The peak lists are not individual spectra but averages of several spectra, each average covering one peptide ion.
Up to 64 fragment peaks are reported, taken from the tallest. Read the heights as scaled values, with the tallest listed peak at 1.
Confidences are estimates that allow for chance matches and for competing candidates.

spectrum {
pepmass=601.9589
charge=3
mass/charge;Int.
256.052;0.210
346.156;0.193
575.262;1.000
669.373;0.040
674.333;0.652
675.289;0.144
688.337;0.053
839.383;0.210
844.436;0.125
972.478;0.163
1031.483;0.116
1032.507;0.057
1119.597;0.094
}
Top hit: GESAPATAFGAAVVGGDNGR (very likely)
Stretches of unproven order: G1-A8, G10-A11, G15-R20
Ion assignments:
| m/z | ion |
|---|---|
| 575.262 | y6 |
| 674.333 | y7 |
| 972.478 | y11 |
| 844.436 | y9 |
| 1031.483 | b12 |
| 1119.597 | y12 |

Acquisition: Biological source: Escherichia coli. Fragmentation was carried out by HCD.